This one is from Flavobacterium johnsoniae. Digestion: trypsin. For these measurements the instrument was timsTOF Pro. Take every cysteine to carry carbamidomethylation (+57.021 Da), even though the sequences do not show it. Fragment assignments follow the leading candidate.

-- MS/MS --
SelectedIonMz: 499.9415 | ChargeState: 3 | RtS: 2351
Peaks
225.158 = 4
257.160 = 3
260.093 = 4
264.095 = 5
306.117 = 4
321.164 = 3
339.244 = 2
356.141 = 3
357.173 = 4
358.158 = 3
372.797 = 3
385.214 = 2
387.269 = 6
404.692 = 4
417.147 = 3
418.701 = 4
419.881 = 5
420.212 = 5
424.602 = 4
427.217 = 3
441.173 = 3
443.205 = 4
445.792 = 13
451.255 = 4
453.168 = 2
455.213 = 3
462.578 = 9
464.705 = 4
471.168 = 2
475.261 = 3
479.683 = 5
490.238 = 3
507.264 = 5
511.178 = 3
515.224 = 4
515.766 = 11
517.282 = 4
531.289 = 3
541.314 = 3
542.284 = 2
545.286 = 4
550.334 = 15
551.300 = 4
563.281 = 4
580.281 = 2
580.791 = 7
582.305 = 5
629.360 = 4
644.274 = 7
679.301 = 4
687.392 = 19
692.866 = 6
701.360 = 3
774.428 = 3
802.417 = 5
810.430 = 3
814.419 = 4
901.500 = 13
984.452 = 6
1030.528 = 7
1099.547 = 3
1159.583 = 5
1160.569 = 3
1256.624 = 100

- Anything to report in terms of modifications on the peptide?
  No modification to report.

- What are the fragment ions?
  1256.624  y_10+
687.392  y_5+
550.334  y_4+
901.500  y_7+
515.766  y_8++
1030.528  y_8+
387.269  y_3+
692.866  y_11++
802.417  y_6+
1159.583  y_9+
507.264  y_8-NH3++
515.224  int(VDHY)
451.255  y_7++
225.158  b_2-NH3+
455.213  int(PEEV)
358.158  int(EEV)
257.160  y_2-NH3+
580.281  y_9++
339.244  b_3+

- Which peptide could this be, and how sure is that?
  IKPEEVDHYIVR 99%

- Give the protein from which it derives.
  Glucose-6-phosphate 1-dehydrogenase (zwf, A5FAH4), residues 283 to 294.

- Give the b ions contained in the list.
  b3.